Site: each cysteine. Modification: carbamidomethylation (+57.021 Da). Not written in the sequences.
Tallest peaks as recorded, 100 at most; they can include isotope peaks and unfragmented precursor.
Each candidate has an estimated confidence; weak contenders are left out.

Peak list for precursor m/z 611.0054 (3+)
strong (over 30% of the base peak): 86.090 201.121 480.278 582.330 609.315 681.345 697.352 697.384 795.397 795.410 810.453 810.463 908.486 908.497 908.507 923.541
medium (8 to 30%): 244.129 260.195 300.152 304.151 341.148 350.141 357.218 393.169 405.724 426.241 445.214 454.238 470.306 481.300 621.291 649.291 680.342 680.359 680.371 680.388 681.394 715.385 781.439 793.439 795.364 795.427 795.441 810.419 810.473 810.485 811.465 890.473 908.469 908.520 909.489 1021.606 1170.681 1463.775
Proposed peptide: DLKPENLILDAEGYLK, probability 99%
Calculated monoisotopic mass: 1829.9775 Da; Mass error: +9.2 ppm; Intensity explained: 34%; Protein: cGMP-dependent protein kinase 2 (PRKG2, Q13237); Protein positions: 576-591; Species: Homo sapiens; Order taken from the database: D1-K3, P4-N6, G13-Y14, L15-K16
Explained peaks: a2 201.121, y2 260.195, internal LDA 300.152, internal PEN 341.148, b3 357.218, b7(2+) 405.724, y4 480.278, y5 609.315, b6-NH3 680.342, y6 680.359, internal PENLIL 680.388, b6 697.352, b7-NH3 793.439, y7 795.397, b7 810.419, y8-H2O 890.473, y8 908.469, b8 923.541

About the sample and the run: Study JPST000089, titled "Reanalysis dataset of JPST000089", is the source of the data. The sample analysed here came from Homo sapiens. Recorded for this sample: strain: TIG-120; material: dermal fibroblast cells. Enzyme used for proteolysis: trypsin. Measurements were performed with TripleTOF 5600 as the instrument.